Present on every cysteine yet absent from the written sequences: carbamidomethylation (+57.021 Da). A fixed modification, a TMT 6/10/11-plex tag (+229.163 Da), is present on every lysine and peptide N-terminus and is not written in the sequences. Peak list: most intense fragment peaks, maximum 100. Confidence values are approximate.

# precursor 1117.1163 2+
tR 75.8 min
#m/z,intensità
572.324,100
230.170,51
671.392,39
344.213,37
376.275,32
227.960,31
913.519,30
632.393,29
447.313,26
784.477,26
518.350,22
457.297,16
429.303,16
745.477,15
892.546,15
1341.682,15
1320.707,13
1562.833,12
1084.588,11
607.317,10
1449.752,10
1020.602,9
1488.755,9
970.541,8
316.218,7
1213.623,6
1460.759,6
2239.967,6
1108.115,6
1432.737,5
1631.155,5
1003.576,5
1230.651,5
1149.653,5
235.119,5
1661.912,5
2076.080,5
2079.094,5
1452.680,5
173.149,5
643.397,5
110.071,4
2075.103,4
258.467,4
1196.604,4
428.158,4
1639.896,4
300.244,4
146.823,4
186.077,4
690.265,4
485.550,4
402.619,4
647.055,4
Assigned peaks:
m/z 230.170: intact tag
m/z 316.218: a_1
m/z 344.213: b_1
m/z 376.275: y_1
m/z 429.303: a_2
m/z 447.313: y_2
m/z 457.297: b_2
m/z 518.350: y_3
m/z 572.324: b_3
m/z 632.393: y_4
m/z 643.397: a_4
m/z 671.392: b_4
m/z 745.477: y_5
m/z 784.477: b_5
m/z 892.546: y_6
m/z 913.519: b_6
m/z 970.541: b_7
m/z 1003.576: y_7-NH3
m/z 1020.602: y_7
m/z 1084.588: b_8
m/z 1108.115: precursor-H2O^2
m/z 1149.653: y_8
m/z 1196.604: b_9-NH3
m/z 1213.623: b_9
m/z 1320.707: y_10
m/z 1341.682: b_10
m/z 1432.737: y_11-NH3
m/z 1449.752: y_11
m/z 1460.759: a_11
m/z 1488.755: b_11
m/z 1562.833: y_12
m/z 1661.912: y_13
Interpretation: NIDVLEGNEQFINAAK (confident, 99%)
PTMs: only the fixed ones
Molecular formula: C93[13C]8H163N23[15N]2O31
Monoisotopic mass: 2232.2156 Da
Precursor mass error: +1.1 ppm
Intensity explained: 82%
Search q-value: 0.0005
Species: Sus scrofa
Cleavage: one end was not made by the enzyme
Residues whose order the peaks leave open: none

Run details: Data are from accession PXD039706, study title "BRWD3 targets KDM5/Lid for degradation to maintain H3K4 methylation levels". Species sampled: Drosophila melanogaster. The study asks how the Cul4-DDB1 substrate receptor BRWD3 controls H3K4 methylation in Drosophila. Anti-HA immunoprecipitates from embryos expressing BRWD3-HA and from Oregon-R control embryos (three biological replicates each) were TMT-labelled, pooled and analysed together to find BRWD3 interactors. The sample: material: embryos; time: 18-24 h after egg laying; extract: anti-HA immunoprecipitation; mixed conditions: BRWD3-HA IP and Oregon-R control IP, 3 replicates each. Proteins were proteolysed with trypsin. The fragmentation method was HCD, and the measurements were made on Orbitrap Fusion.